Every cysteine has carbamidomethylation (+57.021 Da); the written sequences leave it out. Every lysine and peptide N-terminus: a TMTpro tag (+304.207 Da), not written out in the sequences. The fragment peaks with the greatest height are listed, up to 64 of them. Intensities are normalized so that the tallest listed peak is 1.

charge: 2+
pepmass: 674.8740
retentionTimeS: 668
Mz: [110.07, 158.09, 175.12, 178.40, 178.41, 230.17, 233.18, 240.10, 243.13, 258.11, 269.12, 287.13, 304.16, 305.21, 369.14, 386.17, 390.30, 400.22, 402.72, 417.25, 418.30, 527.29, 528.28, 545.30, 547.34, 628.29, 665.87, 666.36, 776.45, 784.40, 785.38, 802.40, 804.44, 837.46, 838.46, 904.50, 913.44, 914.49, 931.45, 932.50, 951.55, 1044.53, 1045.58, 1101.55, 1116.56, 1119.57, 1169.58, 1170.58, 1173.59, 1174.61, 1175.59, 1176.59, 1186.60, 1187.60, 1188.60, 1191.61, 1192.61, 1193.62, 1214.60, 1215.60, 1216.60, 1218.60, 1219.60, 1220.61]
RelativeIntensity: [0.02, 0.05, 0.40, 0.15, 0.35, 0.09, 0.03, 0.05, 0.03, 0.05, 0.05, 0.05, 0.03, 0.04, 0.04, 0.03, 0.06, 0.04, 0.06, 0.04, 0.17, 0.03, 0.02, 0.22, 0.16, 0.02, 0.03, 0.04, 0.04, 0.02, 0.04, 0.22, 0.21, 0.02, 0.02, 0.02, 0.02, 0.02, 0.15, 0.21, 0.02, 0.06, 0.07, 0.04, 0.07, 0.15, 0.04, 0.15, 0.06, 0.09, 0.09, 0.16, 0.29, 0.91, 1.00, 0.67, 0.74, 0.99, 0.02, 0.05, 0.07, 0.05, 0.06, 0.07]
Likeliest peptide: LEQEQLER
Confidence: 0.99
Modified residues: only the fixed ones; Chemical formula: C51[13C]7H98N14[15N]2O20; Explained intensity: 26%; Bond coverage: 6 of 7; Measured neutral mass: 1347.733 Da
Fragment assignments:
m/z 158.09: y1-NH3
m/z 175.12: y1
m/z 287.13: y2-NH3
m/z 304.16: y2
m/z 305.21: whole tag
m/z 386.17: internal QEQ
m/z 390.30: a1
m/z 400.22: y3-NH3
m/z 417.25: y3
m/z 418.30: b1
m/z 527.29: y4-H2O
m/z 528.28: y4-NH3
m/z 545.30: y4
m/z 547.34: b2
m/z 665.87: precursor-H2O(2+)
m/z 666.36: precursor-NH3(2+)
m/z 776.45: a4
m/z 784.40: y6-H2O
m/z 785.38: y6-NH3
m/z 802.40: y6
m/z 804.44: b4
m/z 904.50: a5
m/z 913.44: y7-H2O
m/z 914.49: b5-H2O
m/z 931.45: y7
m/z 932.50: b5
m/z 1045.58: b6

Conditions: The sample under study is from Homo sapiens. The sample was digested using trypsin. The peptide ions were fragmented by HCD; the mass spectrometer was Orbitrap Fusion Lumos.